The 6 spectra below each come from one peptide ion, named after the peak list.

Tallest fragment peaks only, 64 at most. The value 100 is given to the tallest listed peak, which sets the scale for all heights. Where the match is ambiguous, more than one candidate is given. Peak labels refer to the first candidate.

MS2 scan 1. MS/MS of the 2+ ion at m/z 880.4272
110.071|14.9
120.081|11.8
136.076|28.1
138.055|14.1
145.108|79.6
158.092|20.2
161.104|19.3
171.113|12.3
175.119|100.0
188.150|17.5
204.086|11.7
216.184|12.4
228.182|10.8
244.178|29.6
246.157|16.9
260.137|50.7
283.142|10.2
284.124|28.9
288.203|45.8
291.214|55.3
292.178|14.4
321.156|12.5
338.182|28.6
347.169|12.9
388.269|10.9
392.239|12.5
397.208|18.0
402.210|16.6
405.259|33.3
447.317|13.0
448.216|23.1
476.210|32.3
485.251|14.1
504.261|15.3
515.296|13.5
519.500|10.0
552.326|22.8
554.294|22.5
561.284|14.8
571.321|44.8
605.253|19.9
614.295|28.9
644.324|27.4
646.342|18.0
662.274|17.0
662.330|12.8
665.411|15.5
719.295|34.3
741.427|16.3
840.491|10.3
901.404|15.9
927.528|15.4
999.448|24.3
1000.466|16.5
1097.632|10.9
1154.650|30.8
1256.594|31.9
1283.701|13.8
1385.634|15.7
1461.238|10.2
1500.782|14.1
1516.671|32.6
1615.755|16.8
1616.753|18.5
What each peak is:
  120.081 F immonium
  136.076 Y immonium
  145.108 intact tag
  158.092 y1-NH3
  175.119 y1
  216.184 a1
  244.178 b1
  321.156 y2-NH3
  338.182 y2
  485.251 y3
  504.261 b3
  561.284 b4
  614.295 y4
  644.324 b5-H2O
  662.330 b5
  999.448 y8
  1256.594 y11
  1385.634 y12
  1516.671 y13
Matches:
* (+144.10)-VMEGTVAAQDEFYR (99%)
PTMs: an iTRAQ 4-plex tag on the N-terminus | Theoretical neutral mass: 1758.8369 Da | Precursor mass error: +1.7 ppm | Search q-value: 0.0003 | Species: Mus musculus

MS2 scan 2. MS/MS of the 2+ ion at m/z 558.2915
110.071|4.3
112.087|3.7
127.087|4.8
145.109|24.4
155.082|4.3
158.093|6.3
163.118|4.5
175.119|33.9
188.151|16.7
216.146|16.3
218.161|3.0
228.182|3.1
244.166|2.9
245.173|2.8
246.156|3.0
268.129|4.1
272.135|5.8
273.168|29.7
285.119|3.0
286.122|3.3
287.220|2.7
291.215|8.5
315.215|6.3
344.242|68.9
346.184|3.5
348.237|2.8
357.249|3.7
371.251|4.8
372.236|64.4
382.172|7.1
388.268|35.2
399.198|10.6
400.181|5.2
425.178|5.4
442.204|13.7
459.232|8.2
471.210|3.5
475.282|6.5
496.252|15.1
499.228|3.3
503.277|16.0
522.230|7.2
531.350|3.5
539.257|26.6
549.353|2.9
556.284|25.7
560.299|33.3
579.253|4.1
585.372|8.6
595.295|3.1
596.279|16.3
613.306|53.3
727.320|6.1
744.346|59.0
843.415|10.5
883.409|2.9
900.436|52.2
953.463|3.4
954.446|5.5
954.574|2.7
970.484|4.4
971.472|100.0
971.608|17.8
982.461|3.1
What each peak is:
  112.087 R-NH3 immonium
  127.087 internal GP-CO
  145.109 intact tag
  155.082 internal GP
  158.093 y1-NH3
  175.119 y1
  188.151 a1
  216.146 b1
  245.173 a2
  268.129 internal GPP(+15.99)
  272.135 y2-NH3
  273.168 b2
  285.119 internal P(+15.99)GN
  286.122 internal MGP
  344.242 a3
  346.184 y3
  372.236 b3
  382.172 internal PP(+15.99)GN
  442.204 y4-NH3
  459.232 y4
  475.282 a4
  503.277 b4
  539.257 y5-NH3
  556.284 y5
  560.299 b5
  596.279 y6-NH3
  613.306 y6
  727.320 y7-NH3
  744.346 y7
  843.415 y8
  883.409 y9-NH3
  900.436 y9
Matches:
* (+144.10)-AGVMGPP(+15.99)GNR (99%)
PTMs: an iTRAQ 4-plex tag on the N-terminus and oxidation on P7 | Theoretical neutral mass: 1114.5675 Da | Precursor mass error: +0.8 ppm | Species: Mus musculus

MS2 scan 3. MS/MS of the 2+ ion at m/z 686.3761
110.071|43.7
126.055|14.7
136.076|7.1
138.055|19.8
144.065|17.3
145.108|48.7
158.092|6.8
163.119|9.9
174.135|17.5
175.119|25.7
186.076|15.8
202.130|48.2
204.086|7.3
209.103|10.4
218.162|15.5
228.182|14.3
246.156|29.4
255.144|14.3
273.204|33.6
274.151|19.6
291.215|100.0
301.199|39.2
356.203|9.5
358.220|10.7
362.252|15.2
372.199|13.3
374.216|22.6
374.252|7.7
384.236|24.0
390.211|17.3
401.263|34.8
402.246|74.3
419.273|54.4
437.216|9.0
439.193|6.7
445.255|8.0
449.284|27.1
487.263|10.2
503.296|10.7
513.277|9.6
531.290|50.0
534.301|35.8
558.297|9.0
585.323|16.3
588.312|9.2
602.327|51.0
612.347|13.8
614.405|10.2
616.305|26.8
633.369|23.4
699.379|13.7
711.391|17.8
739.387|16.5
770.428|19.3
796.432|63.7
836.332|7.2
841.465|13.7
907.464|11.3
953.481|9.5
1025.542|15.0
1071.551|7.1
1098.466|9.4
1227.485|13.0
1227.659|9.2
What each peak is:
  110.071 H immonium
  145.108 intact tag
  174.135 a1
  202.130 b1
  209.103 internal AH
  273.204 a2
  291.215 y1
  301.199 b2
  374.252 a3
  384.236 b3-H2O
  401.263 y2-H2O
  402.246 b3
  419.273 y2
  437.216 internal EAHV
  439.193 internal TEAH
  503.296 a4
  513.277 b4-H2O
  531.290 b4
  534.301 y3
  602.327 b5
  633.369 y4
  711.391 a6
  739.387 b6
  770.428 y5
  841.465 y6
  953.481 b8
  1071.551 y8
Matches:
* (+144.10)-GVTEAHVDQK(+144.10) (99%)
PTMs: an iTRAQ 4-plex tag on the N-terminus and an iTRAQ 4-plex tag on K10 | Theoretical neutral mass: 1370.7398 Da | Precursor mass error: -1.5 ppm | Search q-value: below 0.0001 | Species: Mus musculus

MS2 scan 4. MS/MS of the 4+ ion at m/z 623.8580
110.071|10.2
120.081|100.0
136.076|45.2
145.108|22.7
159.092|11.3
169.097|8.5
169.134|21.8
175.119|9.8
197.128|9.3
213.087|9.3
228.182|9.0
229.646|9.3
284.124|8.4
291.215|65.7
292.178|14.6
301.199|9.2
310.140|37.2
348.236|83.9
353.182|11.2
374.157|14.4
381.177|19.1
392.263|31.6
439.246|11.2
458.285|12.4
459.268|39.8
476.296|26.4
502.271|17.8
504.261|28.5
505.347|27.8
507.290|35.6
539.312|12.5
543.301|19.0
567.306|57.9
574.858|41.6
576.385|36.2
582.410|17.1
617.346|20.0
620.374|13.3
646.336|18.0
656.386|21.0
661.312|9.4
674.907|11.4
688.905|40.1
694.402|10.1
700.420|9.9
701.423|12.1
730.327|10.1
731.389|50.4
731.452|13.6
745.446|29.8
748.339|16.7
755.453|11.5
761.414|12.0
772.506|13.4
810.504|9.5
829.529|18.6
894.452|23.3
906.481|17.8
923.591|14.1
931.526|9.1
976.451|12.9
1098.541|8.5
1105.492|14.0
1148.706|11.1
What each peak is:
  120.081 F immonium
  145.108 intact tag
  169.134 internal PV-CO
  197.128 internal PV
  213.087 internal PD
  284.124 internal PDA
  291.215 y1
  292.178 b1
  310.140 internal PPD
  348.236 y2
  381.177 internal PPDA
  439.246 b2
  458.285 y3-H2O
  459.268 y3-NH3
  476.296 y3
  502.271 y8++
  539.312 a3
  567.306 b3
  574.858 b7++
  582.410 internal PVLK(+144.10)
  688.905 b9++
  694.402 y5
  745.446 b10++
  810.504 internal PVLK(+144.10)PM
  906.481 y7
  1148.706 b7
Matches:
* (+144.10)-FFQPVLK(+144.10)PMLPPDAFQGK(+144.10) (99%)
PTMs: an iTRAQ 4-plex tag on the N-terminus, an iTRAQ 4-plex tag on K7 and an iTRAQ 4-plex tag on K18 | Theoretical neutral mass: 2491.4027 Da | Precursor mass error: +0.1 ppm | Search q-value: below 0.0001 | Species: Mus musculus

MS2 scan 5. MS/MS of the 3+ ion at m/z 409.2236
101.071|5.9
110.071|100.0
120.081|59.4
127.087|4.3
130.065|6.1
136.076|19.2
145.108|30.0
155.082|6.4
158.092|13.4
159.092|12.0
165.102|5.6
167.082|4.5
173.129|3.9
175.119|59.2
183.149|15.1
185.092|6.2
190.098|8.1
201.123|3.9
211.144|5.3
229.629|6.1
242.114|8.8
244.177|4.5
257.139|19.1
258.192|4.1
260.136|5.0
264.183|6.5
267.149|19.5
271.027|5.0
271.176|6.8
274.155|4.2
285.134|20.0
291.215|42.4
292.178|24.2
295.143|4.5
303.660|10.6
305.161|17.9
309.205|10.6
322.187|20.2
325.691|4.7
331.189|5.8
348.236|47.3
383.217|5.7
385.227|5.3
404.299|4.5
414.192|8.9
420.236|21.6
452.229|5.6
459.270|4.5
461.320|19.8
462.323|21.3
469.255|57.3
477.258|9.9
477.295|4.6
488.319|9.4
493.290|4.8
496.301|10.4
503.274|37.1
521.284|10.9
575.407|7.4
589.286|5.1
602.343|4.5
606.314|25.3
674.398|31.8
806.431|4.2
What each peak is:
  101.071 Q immonium
  110.071 H immonium
  120.081 F immonium
  145.108 intact tag
  158.092 y1-NH3
  173.129 internal TV-CO
  175.119 y1
  201.123 internal TV
  257.139 internal HF-CO
  264.183 a1
  267.149 internal FF-CO
  285.134 internal HF
  292.178 b1
  295.143 internal FF
  303.660 y4++
  305.161 y2-NH3
  322.187 y2
  420.236 b2
  452.229 y3-NH3
  469.255 y3
  493.290 a3
  503.274 b3-H2O
  521.284 b3
  589.286 y4-NH3
  602.343 b4-H2O
  606.314 y4
  806.431 y6
Matches:
* (+144.10)-FQTVHFFR (99%)
PTMs: an iTRAQ 4-plex tag on the N-terminus | Theoretical neutral mass: 1224.6526 Da | Precursor mass error: -2.9 ppm | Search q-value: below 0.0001 | Species: Mus musculus

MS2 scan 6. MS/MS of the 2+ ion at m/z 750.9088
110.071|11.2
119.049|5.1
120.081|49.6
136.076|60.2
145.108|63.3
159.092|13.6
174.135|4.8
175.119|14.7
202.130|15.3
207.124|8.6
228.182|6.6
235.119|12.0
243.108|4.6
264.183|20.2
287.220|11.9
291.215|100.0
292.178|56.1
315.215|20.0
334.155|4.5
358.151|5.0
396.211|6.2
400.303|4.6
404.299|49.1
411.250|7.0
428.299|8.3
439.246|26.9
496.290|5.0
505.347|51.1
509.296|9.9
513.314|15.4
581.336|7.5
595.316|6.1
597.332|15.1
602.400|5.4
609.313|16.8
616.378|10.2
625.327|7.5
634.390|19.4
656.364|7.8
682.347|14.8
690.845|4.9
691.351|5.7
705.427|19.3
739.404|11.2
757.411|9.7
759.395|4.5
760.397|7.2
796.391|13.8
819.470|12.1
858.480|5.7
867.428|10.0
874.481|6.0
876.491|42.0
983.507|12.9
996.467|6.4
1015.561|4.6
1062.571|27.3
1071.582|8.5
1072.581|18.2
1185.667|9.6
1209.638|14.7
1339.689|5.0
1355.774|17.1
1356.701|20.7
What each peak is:
  120.081 F immonium
  145.108 intact tag
  159.092 W immonium
  243.108 internal GNA
  264.183 a1
  291.215 y1
  292.178 b1
  334.155 internal FW
  358.151 internal WGN
  404.299 y2
  411.250 a2
  439.246 b2
  505.347 y3
  597.332 a3
  616.378 y4-H2O
  625.327 b3
  634.390 y4
  682.347 b4
  705.427 y5
  796.391 b5
  819.470 y6
  858.480 y7-H2O
  867.428 b6
  876.491 y7
  996.467 b7
  1062.571 y8
  1209.638 y9
Matches:
* (+144.10)-FFWGNAETLK(+144.10) (99%)
PTMs: an iTRAQ 4-plex tag on the N-terminus and an iTRAQ 4-plex tag on K10 | Theoretical neutral mass: 1499.8016 Da | Precursor mass error: +0.9 ppm | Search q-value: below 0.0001 | Species: Mus musculus

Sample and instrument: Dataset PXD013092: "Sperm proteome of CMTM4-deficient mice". The sample material stems from Mus musculus. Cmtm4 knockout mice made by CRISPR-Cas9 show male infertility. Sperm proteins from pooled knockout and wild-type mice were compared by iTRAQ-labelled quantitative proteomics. Sample conditions: material: sperm; itraq mix: Cmtm4 knockout and wild type. The proteins had been digested by trypsin. Mass spectrometer: Q Exactive.